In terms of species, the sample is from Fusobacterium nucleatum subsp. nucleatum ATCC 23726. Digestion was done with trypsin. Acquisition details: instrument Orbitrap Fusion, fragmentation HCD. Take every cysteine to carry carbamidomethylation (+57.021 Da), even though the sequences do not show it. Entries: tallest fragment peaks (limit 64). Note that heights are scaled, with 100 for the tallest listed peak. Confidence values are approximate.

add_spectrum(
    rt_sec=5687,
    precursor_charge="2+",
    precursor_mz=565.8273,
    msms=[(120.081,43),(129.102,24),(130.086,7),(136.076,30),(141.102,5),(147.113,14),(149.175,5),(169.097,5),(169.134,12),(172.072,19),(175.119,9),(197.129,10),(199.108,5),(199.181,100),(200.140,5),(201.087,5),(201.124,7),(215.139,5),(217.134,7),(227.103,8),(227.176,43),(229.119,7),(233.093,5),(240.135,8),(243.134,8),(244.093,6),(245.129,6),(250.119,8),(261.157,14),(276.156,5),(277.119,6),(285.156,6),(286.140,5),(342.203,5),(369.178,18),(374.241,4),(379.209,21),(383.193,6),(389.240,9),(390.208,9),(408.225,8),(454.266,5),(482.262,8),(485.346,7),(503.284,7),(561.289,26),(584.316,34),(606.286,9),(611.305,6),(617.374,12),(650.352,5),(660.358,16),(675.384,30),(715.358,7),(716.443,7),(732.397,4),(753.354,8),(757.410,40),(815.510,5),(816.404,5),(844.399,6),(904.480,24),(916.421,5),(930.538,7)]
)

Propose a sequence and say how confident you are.
IIFPVGDLEK
Chance of being right: 99%

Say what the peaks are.
120.081 is imm. F | 129.102 is y1-H2O | 130.086 is y1-NH3 | 147.113 is y1 | 169.134 is internal PV-CO | 197.129 is internal PV | 199.181 is a2 | 201.124 is internal DL-CO | 215.139 is internal LE-CO | 217.134 is internal FP-CO | 227.176 is b2 | 229.119 is internal DL | 243.134 is internal LE | 245.129 is internal FP | 276.156 is y2 | 286.140 is internal GDL | 369.178 is internal PVGD | 374.241 is b3 | 379.209 is y7++ | 389.240 is y3 | 482.262 is internal PVGDL | 561.289 is y5 | 611.305 is internal PVGDLE | 660.358 is y6 | 757.410 is y7 | 904.480 is y8